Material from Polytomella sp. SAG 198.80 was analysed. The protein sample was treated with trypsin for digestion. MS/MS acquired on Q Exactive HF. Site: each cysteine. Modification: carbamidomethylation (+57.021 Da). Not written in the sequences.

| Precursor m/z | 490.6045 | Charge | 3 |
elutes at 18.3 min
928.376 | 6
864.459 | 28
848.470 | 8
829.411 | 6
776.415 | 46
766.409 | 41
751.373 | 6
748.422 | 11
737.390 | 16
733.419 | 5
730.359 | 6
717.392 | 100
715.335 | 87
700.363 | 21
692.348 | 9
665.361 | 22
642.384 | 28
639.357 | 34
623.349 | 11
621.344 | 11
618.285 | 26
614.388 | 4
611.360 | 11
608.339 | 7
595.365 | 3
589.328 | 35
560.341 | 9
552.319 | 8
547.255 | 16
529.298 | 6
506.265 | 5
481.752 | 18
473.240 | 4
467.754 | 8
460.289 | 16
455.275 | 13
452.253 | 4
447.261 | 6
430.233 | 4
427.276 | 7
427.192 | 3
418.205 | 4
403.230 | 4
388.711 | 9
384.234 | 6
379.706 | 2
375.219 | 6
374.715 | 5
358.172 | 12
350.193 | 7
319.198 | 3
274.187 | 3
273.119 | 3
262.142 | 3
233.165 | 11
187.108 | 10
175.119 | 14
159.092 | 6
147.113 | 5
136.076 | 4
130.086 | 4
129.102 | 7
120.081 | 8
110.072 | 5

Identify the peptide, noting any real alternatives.
KTVAELIPAEQDR
Certainty: confident, 99%

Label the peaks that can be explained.
175.119 (y1); 273.119 (y2-NH3); 358.172 (y6++); 418.205 (y3); 529.298 (b5); 614.388 (a6); 618.285 (y5); 642.384 (b6); 715.335 (y6)